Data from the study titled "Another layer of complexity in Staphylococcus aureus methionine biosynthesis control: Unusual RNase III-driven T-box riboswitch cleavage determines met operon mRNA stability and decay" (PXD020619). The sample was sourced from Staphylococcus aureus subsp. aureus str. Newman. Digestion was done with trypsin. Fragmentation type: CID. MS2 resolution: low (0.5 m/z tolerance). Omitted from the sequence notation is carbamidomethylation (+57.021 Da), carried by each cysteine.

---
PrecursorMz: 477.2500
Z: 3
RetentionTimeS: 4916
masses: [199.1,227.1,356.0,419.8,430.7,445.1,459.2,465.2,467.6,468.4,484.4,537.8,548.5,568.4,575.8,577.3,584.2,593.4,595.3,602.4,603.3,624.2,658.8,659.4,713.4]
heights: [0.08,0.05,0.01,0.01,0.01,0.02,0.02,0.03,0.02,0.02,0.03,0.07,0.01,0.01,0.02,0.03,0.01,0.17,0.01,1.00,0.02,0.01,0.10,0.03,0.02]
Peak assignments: 537.8 (y9++); 602.4 (y10++); 658.8 (y11++); 227.1 (b2+); 593.4 (y10-H2O++); 199.1 (a2+)
Match: LIETLFGEDQHK (strong, 90%)
Mods: none
Chemical formula: C64H100N16O21
Error: +2.3 ppm
Share of listed intensity explained: 81%
Cleavages seen: 3 of 11
Taxon: Staphylococcus aureus
Neutral mass: 1428.728 Da
Order taken from the database: T4-K12